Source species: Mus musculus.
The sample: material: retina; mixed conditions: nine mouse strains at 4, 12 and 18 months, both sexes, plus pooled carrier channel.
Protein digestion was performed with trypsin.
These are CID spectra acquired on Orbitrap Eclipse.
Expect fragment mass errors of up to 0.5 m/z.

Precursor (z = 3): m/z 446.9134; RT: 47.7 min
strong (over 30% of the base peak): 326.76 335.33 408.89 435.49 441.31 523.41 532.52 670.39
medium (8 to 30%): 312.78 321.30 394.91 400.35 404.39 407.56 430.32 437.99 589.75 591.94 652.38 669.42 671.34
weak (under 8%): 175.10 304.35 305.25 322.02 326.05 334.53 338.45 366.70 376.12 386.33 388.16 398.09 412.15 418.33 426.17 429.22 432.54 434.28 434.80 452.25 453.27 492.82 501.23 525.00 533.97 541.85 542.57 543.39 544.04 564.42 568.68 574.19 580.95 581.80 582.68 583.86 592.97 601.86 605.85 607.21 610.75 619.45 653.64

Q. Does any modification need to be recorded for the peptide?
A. Yes, namely a TMTpro tag on the N-terminus.

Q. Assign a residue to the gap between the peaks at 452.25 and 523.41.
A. Measured gap 71.16 versus residue mass 71.04: a match to alanine (A).

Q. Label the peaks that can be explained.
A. 175.10: y1; 452.25: y3; 523.41: y4; 670.39: y5; 404.39: y6(2+); 418.33: b1; 532.52: b2; 669.42: b3; 335.33: b3(2+); 408.89: b4(2+); 321.30: y2-17; 434.28: y3-18; 652.38: b3-17; 435.49: b5-18(2+); 441.31: precursor-18(3+); 453.27: y3+i; 671.34: y5+i

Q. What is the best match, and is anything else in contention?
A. [TMTpro]-LNHFANYR (prob. 0.99)

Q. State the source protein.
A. NADH dehydrogenase [ubiquinone] 1 alpha subcomplex subunit 9, mitochondrial (Ndufa9, Q9DC69), residues 214 to 221.

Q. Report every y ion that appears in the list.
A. y1, y3, y4, y5 and y6.

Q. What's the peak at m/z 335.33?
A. That peak, m/z 335.33, is b3(2+): the first 3 residues (LNH), charge 2+.